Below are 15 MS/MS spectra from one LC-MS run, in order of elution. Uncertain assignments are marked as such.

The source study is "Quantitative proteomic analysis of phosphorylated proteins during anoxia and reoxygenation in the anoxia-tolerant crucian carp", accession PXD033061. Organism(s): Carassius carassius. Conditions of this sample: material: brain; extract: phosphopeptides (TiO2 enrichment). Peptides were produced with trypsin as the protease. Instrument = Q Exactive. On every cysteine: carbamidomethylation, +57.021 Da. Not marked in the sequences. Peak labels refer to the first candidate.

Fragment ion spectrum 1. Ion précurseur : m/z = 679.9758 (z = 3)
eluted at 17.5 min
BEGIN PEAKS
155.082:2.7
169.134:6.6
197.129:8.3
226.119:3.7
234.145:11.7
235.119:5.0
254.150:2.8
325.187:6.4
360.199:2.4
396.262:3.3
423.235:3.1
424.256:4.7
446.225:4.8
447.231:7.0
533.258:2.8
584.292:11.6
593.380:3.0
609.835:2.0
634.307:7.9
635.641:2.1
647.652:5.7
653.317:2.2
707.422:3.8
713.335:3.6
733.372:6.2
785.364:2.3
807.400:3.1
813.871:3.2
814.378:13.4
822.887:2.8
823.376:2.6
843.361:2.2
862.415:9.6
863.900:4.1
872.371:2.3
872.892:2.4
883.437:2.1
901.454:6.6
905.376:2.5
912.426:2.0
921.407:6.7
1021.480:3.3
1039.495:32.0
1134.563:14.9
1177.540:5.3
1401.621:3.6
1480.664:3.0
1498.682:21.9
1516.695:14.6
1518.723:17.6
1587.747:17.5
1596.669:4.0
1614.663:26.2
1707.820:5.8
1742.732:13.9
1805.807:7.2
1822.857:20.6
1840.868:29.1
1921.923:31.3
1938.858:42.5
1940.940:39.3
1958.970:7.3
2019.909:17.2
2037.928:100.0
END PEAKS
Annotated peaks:
a2: 169.13
b2: 197.13
internal GAP: 226.12
internal PVG: 254.15
internal PVGA: 325.19
y4: 360.20
a5: 396.26
b5: 424.26
y5: 447.23
y6: 584.29
y7: 713.34
y8: 814.38
y17-H3PO4++: 822.89
y16++: 843.36
b10-H3PO4: 901.45
y18++: 921.41
y10-H2O: 1021.48
y10: 1039.50
y15-H3PO4: 1516.70
y16-H3PO4: 1587.75
y15-H2O: 1596.67
y15: 1614.66
y17: 1742.73
y19-H3PO4: 1840.87
y19: 1938.86
precursor: 2037.93
Possible identities:
  VPVGAPHSSS[Phospho]PQTEHSAGGR, probability 65%
  VPVGAPHS[Phospho]SSPQTEHSAGGR, probability 20%
  VPVGAPHSS[Phospho]SPQTEHSAGGR, probability 10%
Same sequence; the site is what is uncertain.

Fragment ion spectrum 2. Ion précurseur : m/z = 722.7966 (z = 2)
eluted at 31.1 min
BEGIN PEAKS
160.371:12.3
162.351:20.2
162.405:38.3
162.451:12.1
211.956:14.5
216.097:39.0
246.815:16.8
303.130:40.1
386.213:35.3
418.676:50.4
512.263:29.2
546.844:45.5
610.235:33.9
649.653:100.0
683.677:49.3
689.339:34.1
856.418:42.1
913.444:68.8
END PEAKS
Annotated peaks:
b2: 216.10
b3: 303.13
y3: 386.21
y5-H3PO4: 512.26
y5: 610.24
y9-H3PO4: 856.42
y10-H3PO4: 913.44
Possible identities:
  TNSMGSSGLGS[Phospho]PNR, probability 90%
Calculated mass: 1443.5814 Da; Precursor error: -1.9 ppm; Order not shown by the fragments: T1-N2, M4-L9, G10-S11, P12-R14

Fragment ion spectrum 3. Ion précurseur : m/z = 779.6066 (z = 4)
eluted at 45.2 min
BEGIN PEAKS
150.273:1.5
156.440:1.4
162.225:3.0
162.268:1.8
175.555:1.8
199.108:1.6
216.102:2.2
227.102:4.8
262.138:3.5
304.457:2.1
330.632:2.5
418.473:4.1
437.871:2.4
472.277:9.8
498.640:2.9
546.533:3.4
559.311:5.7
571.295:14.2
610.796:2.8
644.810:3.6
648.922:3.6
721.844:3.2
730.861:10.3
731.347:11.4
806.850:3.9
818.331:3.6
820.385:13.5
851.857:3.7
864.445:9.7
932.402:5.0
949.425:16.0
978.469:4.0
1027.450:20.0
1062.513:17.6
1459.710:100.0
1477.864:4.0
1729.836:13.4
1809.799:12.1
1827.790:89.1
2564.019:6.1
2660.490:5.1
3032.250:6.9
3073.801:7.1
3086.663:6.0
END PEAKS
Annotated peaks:
internal TP: 199.11
internal PE: 227.10
y2: 262.14
y4: 472.28
y5: 559.31
y11++: 644.81
b16++: 806.85
y7: 820.39
y8-NH3: 932.40
y8: 949.43
b20-H3PO4++: 978.47
b20++: 1027.45
y9: 1062.51
b18-H3PO4: 1729.84
b18-H2O: 1809.80
b18: 1827.79
Possible identities:
  KTPEGSAS[Phospho]PVQGQHGATNPELENM[Oxidation]SPLDK, probability 50%
  KT[Phospho]PEGSASPVQGQHGATNPELENM[Oxidation]SPLDK, probability 20%
  KTPEGS[Phospho]ASPVQGQHGATNPELENM[Oxidation]SPLDK, probability 10%
  KTPEGSASPVQGQHGAT[Phospho]NPELENM[Oxidation]SPLDK, probability 5%
Same sequence; the site is what is uncertain.

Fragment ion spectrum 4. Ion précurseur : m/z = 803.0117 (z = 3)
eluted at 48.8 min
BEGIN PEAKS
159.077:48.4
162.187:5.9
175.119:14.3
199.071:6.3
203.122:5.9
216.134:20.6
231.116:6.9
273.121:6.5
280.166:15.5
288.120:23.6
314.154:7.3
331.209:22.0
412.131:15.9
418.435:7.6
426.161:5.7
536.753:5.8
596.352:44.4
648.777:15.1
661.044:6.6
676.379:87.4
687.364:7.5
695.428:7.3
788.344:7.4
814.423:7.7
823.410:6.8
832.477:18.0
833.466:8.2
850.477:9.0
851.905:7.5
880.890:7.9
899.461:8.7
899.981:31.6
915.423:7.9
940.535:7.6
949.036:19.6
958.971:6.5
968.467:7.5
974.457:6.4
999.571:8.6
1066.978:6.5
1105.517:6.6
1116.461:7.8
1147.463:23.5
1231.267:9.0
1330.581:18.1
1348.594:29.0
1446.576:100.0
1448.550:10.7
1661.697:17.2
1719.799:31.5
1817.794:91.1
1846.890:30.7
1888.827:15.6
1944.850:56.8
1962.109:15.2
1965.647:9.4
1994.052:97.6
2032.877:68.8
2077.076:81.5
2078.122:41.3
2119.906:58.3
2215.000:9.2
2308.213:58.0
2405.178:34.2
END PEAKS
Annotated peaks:
b2: 159.08
y1: 175.12
internal SK: 216.13
internal SGAG: 273.12
b3: 288.12
y3: 331.21
y6: 676.38
y16++: 880.89
y22-NH3++: 1116.46
y10: 1147.46
y13-H3PO4: 1348.59
y13: 1446.58
y15: 1661.70
y17-H3PO4: 1719.80
y17: 1817.79
y18: 1888.83
y20: 2032.88
y21: 2119.91
Possible identities:
  SAESSGAGVSKPSDGCSS[Phospho]PTFGVR, probability 75%
  SAESSGAGVSKPSDGCS[Phospho]SPTFGVR, probability 20%
Same sequence; the site is what is uncertain.

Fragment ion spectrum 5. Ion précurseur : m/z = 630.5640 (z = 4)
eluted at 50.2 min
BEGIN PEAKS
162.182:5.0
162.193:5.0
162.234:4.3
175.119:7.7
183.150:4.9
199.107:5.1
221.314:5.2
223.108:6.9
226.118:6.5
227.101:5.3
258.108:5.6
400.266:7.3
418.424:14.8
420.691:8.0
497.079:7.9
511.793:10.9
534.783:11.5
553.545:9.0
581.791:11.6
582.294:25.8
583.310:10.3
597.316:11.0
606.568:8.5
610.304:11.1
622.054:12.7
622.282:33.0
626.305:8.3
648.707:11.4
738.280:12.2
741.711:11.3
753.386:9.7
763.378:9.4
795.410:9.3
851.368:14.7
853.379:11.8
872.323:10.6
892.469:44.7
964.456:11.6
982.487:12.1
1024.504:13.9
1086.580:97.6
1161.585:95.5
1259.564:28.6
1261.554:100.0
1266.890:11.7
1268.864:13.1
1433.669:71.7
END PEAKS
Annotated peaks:
y1: 175.12
internal EGA: 258.11
y3: 400.27
y9-H2O++: 534.78
precursor-NH3++++: 626.31
b7: 738.28
b8-H3PO4: 753.39
y6: 795.41
b8: 851.37
y7: 892.47
b9: 964.46
y9: 1086.58
b13: 1433.67
Possible identities:
  KANS[Phospho]EGAILDKPEPPPTFM[Oxidation]KPR, probability 90%
Calculated mass: 2518.2291 Da; Precursor error: -0.9 ppm; Order not shown by the fragments: K1-A7, D10-E13, T17-M19, K20-P21

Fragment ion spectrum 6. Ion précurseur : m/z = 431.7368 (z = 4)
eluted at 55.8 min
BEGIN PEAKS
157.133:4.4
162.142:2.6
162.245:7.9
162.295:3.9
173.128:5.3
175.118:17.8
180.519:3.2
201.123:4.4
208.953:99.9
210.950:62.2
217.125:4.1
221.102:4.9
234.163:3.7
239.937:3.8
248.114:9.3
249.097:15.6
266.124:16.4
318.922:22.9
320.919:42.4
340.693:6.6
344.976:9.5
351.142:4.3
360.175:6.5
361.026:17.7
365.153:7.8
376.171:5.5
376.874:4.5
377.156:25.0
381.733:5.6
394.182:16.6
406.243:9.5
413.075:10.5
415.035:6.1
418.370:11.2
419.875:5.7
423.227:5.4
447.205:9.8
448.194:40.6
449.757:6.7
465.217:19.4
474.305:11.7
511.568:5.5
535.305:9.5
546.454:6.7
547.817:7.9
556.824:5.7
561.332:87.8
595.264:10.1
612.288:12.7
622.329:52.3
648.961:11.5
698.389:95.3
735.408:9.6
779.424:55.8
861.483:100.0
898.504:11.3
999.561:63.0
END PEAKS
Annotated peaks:
internal SL-CO: 173.13
y1: 175.12
internal SL: 201.12
b2-H2O: 248.11
b2-NH3: 249.10
b2: 266.12
y6-H2O++: 340.69
b3-H2O: 376.17
b3-NH3: 377.16
b3: 394.18
y7++: 406.24
b4-H2O: 447.21
b4-NH3: 448.19
y8++: 449.76
b4: 465.22
y4: 474.31
y10-H2O++: 547.82
y10++: 556.82
y5: 561.33
b5-NH3: 595.26
b5: 612.29
y6: 698.39
y8: 898.50
y9: 999.56
Possible identities:
  QHQAFLTSLHSSVLR, probability 99%
Calculated mass: 1722.9166 Da; Precursor error: +0.9 ppm; Order not shown by the fragments: Q1-H2, S12-L14

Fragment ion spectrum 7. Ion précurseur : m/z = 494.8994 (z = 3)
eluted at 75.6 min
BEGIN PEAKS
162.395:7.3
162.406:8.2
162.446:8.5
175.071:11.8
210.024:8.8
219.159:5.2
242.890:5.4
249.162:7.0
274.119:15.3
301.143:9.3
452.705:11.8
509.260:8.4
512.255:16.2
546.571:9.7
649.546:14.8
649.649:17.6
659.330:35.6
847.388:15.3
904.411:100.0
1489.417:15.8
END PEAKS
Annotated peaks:
b2: 175.07
y9++: 452.71
y10++: 509.26
y5: 512.26
y6: 659.33
y8: 847.39
y9: 904.41
Possible identities:
  SSGSFLGGMFGGNHK, probability 90%
Calculated mass: 1481.6721 Da; Precursor error: +2.8 ppm; Order not shown by the fragments: G3-F5, G8-M9, G11-K15

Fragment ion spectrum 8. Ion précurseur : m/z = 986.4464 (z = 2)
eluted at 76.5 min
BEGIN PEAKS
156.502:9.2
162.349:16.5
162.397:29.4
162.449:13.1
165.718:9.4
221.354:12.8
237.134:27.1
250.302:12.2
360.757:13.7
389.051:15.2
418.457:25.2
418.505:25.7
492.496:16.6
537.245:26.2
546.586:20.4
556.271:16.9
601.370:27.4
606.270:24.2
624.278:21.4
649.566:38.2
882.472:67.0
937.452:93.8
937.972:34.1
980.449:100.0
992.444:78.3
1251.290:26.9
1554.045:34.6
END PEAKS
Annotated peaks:
b2: 237.13
b6: 537.25
y5: 601.37
b7-H2O: 606.27
b7: 624.28
y8-H3PO4: 882.47
precursor-H3PO4++: 937.45
y8: 980.45
b11: 992.44
Possible identities:
  VHDGGASPDGVPDS[Phospho]PILMK, probability 90%
Calculated mass: 1970.8809 Da; Precursor error: -1.3 ppm; Order not shown by the fragments: V1-H2, D3-A6, P8-V11, P12-S14, P15-K19

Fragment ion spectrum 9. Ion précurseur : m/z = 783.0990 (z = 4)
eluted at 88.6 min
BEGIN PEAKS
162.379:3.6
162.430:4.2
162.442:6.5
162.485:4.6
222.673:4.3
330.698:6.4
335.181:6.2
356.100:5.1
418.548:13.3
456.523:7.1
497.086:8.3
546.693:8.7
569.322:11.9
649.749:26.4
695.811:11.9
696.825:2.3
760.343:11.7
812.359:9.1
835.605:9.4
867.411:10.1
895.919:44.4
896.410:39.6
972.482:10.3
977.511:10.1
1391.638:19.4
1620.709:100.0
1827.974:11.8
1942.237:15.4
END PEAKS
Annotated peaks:
y5: 569.32
y13++: 695.81
y14++: 760.34
y16++: 867.41
y17++: 895.92
y15: 1620.71
Possible identities:
  S[Phospho]PLGTLVCGSSAEGLTETGPHGCPDSGLHR, probability 45%
  SPLGTLVCGSS[Phospho]AEGLTETGPHGCPDSGLHR, probability 10%
Same sequence; the site is what is uncertain.

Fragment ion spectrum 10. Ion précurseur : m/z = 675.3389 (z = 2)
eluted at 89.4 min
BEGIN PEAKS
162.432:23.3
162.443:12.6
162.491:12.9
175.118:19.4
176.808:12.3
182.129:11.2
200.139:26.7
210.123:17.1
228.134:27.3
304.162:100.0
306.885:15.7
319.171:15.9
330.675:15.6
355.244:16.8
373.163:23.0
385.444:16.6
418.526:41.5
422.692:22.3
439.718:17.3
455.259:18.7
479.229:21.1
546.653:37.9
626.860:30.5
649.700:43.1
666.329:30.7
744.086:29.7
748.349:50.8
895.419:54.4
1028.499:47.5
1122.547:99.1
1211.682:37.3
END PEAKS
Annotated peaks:
y1: 175.12
a2: 200.14
b2-H2O: 210.12
b2: 228.13
y2: 304.16
b4: 455.26
precursor-H2O++: 666.33
y6: 748.35
y7: 895.42
b9-H2O: 1028.50
y9: 1122.55
Possible identities:
  QVINFTDLDER, probability 99%
Calculated mass: 1348.6623 Da; Precursor error: +0.7 ppm; Order not shown by the fragments: Q1-V2, I3-N4, T6-D9

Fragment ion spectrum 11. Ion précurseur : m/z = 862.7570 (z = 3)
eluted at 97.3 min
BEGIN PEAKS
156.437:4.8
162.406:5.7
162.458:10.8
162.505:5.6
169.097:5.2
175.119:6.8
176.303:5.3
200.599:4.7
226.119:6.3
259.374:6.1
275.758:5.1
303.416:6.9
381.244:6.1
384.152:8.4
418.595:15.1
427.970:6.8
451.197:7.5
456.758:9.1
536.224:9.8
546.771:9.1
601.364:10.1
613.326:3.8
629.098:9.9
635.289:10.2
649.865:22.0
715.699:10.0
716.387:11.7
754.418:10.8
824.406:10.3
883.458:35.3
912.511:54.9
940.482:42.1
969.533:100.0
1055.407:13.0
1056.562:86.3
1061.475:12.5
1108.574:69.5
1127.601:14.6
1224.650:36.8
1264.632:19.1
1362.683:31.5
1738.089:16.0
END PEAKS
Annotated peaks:
internal PA: 169.10
y1: 175.12
internal GPA: 226.12
y8++: 456.76
y5: 601.36
y6: 716.39
b7: 754.42
b8: 883.46
y8: 912.51
b9: 940.48
y9: 969.53
y10: 1056.56
b11: 1108.57
y11: 1127.60
y12: 1224.65
b13-H3PO4: 1264.63
Possible identities:
  LREGQGLEGPASS[Phospho]PASGPVDAELLR, probability 85%
  LREGQGLEGPAS[Phospho]SPASGPVDAELLR, probability 10%
Same sequence; the site is what is uncertain.
Calculated mass: 2585.2487 Da; Precursor error: +0.2 ppm; Order not shown by the fragments: L1-L7, P10-A11, S12-S13, P18-V19, A21-L24

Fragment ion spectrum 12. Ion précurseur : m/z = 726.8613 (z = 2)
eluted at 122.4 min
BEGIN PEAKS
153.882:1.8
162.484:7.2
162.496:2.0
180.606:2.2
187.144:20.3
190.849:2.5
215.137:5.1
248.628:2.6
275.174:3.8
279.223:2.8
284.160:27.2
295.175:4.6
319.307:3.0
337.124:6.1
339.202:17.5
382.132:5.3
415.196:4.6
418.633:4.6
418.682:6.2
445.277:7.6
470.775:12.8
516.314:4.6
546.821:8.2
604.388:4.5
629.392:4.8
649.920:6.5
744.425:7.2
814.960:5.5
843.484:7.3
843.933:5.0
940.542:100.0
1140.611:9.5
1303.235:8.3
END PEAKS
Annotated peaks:
a2: 187.14
b2: 215.14
y2: 275.17
b3-H3PO4: 284.16
b3: 382.13
b4-H3PO4: 415.20
y4: 445.28
y9++: 470.78
y5: 516.31
y6: 629.39
y7: 744.43
y8: 843.48
y9: 940.54
y11-H3PO4: 1140.61
Possible identities:
  TIS[Phospho]MPVDIAGIQK, probability 98%
Calculated mass: 1451.7095 Da; Precursor error: -1.0 ppm; Order not shown by the fragments: T1-I2, G10-I11, Q12-K13

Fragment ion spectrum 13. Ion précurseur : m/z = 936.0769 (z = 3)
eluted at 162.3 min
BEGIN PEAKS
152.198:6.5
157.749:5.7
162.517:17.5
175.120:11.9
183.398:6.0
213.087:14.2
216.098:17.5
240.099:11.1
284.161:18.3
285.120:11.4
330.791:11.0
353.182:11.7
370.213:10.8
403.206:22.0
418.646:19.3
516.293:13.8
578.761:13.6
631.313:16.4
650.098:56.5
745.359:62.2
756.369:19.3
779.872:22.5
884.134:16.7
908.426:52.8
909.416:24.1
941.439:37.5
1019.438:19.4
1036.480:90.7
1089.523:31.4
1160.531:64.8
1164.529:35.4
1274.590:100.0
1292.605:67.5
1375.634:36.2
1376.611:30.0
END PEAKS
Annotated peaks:
y1: 175.12
b2-H2O: 213.09
internal IQQ: 370.21
y3: 403.21
y4: 516.29
y5: 631.31
y6: 745.36
y7: 908.43
y15-H2O++: 909.42
y8-NH3: 1019.44
y8: 1036.48
y9: 1164.53
y10-H2O: 1274.59
y10: 1292.61
Possible identities:
  [Acetyl]-STIS[Phospho]PTDFDSVEIQQQYNDINNR, probability 40%
  [Acetyl]-S[Phospho]TISPTDFDSVEIQQQYNDINNR, probability 15%
  [Acetyl]-S[Phospho]TLSPTDFDSVEIQQQYNDINNR, probability 15%
  [Acetyl]-STISPTDFDS[Phospho]VEIQQQYNDINNR, probability 5%

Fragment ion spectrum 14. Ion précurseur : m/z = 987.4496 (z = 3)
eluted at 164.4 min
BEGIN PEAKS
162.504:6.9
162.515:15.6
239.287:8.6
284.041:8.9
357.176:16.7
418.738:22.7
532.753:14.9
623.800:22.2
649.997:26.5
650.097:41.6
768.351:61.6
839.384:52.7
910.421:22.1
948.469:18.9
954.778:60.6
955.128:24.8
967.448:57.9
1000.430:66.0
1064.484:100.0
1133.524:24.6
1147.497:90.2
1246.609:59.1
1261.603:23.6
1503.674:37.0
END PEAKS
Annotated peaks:
internal LQD: 357.18
y12++: 532.75
y14-H3PO4++: 623.80
y8: 768.35
y9: 839.38
y10: 910.42
b18-H3PO4++: 948.47
precursor-H3PO4+++: 954.78
y11: 967.45
b10: 1000.43
y12: 1064.48
y13-H3PO4: 1133.52
b11: 1147.50
y14-H3PO4: 1246.61
b14: 1503.67
Possible identities:
  AEDGDRGDLAFLQDLLS[Phospho]PGAAGGASDFSK, probability 90%
Calculated mass: 2959.3237 Da; Precursor error: +1.1 ppm; Order not shown by the fragments: A1-A10, L12-D14, L15-S17, G22-K29

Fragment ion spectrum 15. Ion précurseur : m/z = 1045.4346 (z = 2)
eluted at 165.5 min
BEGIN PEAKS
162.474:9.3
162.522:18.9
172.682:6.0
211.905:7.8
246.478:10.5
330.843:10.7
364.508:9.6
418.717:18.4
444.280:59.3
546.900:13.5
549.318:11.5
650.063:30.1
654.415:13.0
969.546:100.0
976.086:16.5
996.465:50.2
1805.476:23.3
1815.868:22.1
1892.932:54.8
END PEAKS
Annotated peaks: nothing assigned
Possible identities: not identified